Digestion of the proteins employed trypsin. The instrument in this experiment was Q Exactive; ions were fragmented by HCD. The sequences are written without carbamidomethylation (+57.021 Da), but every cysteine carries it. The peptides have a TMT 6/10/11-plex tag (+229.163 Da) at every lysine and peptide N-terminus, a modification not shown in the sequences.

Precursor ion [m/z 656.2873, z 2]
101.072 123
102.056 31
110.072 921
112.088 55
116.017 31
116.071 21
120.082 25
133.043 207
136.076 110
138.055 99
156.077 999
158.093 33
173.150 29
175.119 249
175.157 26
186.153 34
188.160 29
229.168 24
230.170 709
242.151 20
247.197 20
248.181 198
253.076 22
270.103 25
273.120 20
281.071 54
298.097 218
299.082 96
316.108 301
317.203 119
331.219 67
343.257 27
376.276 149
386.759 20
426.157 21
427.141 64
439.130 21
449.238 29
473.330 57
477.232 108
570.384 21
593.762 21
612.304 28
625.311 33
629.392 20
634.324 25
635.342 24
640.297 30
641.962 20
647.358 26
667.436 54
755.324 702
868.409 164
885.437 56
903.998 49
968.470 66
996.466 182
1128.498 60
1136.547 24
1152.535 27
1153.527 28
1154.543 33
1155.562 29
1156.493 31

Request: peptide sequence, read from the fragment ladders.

Precursor m/z 656.2873, charge 2+, neutral mass 1310.560 Da.

b series read N-terminus first; origin at a proton (1.007):
b1 317.203: +316.196 = S with the terminal +229.16
b2 477.232: +160.029 = C(+57.02)
b3 640.297: +163.065 = Y
b4 755.324: +115.027 = D
b5 868.409: +113.085 = L/I
b6 996.466: +128.057 = Q
b7 1156.493: +160.027 = C(+57.02)
Step from the final b ion to the whole peptide (MH+ - H2O): 137.06 = H

With a calculated mass of 1310.559 Da, SCYDLQCH is the matched peptide. Telling L from I takes more than these masses.

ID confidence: 0.99
Fragment matches:
101.07: imm. Q
110.07: imm. H
133.04: imm. C(cam)
136.08: imm. Y
156.08: y1+
230.17: cleaved tag
242.15: int LQ
298.10: y2-H2O+
316.11: y2+
317.20: b1+
426.16: y3-H2O+
427.14: y3-NH3+
439.13: int CYD
449.24: a2+
477.23: b2+
612.30: a3+
640.30: b3+
755.32: b4+
868.41: b5+
968.47: a6+
996.47: b6+
1128.50: a7+
1156.49: b7+